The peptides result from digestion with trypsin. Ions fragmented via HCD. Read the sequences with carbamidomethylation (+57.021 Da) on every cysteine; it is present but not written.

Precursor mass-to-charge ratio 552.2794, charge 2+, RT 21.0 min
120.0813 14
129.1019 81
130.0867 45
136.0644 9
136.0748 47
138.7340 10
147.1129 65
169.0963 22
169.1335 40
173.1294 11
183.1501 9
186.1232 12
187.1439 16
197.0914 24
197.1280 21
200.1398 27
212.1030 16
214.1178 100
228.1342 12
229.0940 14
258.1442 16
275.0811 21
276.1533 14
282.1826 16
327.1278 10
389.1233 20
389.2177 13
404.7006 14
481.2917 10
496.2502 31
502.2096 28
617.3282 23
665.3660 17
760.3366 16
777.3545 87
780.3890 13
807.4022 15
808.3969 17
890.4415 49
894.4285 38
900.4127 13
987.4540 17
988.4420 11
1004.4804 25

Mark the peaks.
y1 (147.1129); y2 (276.1533); y5 (617.3282); y6 (777.3545); y7 (890.4415); y8 (1004.4804); b2 (214.1178); y1-H2O (129.1019); y1-NH3 (130.0867); y2-H2O (258.1442); y6-NH3 (760.3366); y8-NH3 (987.4540); b2-NH3 (197.0914); a2 (186.1232); NI-CO internal (200.1398); NI internal (228.1342); NN internal (229.0940); CN internal (275.0811); CNN internal (389.1233); NICN internal (502.2096)

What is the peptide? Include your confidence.
VNICNNIEK
Est. probability: 99%

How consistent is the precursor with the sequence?
The m/z calculates to 552.2793, so the error is +0.1 ppm.